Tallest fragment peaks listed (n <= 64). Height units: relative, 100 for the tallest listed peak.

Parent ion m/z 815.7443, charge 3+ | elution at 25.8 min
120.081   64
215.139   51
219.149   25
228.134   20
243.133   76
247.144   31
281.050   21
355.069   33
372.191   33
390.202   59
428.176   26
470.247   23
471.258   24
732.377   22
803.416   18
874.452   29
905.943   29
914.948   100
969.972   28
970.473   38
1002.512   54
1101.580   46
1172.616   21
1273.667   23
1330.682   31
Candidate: ELFVQPASGDAGTAVGAAAYVSHAR [99%]
Formula: C107H165N31O35
Calculated mass: 2444.2084 Da
Precursor error: +1.1 ppm
Cleavages seen: 12 of 24
Measured neutral mass: 2444.211 Da
Order taken from the database: E1-L2, V4-Q5, P6-A11, G16-A17, Y20-V21, S22-R25
Annotation: y4+ at 470.247, y6+ at 732.377, y7+ at 803.416, y8+ at 874.452, y10+ at 1002.512, y11+ at 1101.580, y12+ at 1172.616, y13+ at 1273.667, y14+ at 1330.682, y20++ at 914.948, b2+ at 243.133, b3+ at 390.202, y20-H2O++ at 905.943, y21-H2O++ at 969.972, y21-NH3++ at 970.473, b3-H2O+ at 372.191, b4-H2O+ at 471.258, a2+ at 215.139, int. FV-CO at 219.149, int. VQ at 228.134, int. FV at 247.144, int. PASGD at 428.176, F immonium at 120.081

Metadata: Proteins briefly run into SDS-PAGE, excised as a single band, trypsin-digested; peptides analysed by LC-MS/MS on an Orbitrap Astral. Sample conditions: material: biological traces on historical clothing; extract: SDS-PAGE single band, trypsin digest. Protein digestion was performed with trypsin. Tandem mass spectra were obtained on Orbitrap Astral.